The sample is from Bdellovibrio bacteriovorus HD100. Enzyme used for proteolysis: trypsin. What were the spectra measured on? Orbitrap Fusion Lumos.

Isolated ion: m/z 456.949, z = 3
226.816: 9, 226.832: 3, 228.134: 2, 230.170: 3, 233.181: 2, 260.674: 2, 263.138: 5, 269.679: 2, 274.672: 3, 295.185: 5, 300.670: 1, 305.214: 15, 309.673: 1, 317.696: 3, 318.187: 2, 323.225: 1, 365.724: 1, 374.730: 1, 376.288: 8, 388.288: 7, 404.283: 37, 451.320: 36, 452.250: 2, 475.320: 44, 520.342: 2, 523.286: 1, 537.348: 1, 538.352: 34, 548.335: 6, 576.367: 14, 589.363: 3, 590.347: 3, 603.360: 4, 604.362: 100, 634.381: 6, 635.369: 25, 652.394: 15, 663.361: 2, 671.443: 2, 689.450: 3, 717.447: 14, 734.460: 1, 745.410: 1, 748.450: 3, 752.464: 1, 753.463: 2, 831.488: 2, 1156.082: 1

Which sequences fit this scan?
(tmtpro)-VAELNSK(tmtpro)
Estimated probability: 0.99

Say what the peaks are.
451.32 is y_1 | 538.35 is y_2 | 269.68 is y_2^2 | 652.39 is y_3 | 404.28 is b_1 | 475.32 is b_2 | 604.36 is b_3 | 717.45 is b_4 | 831.49 is b_5 | 520.34 is y_2-H2O | 260.67 is y_2-H2O^2 | 634.38 is y_3-H2O | 635.37 is y_3-NH3 | 317.70 is y_3-H2O^2 | 318.19 is y_3-NH3^2 | 748.45 is y_4-NH3 | 374.73 is y_4-NH3^2 | 376.29 is a_1 | 576.37 is a_3 | 689.45 is a_4 | 228.13 is internal-LN | 305.21 is whole tag

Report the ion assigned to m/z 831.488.
The peak at m/z 831.488 belongs to b_5, i.e. the first 5 residues (VAELN), charge 1+.

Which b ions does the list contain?
b1, b2, b3, b4 and b5.

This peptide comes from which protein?
Fimbrial assembly membrane protein (pilN, Q6MPI9), residues 65 to 71.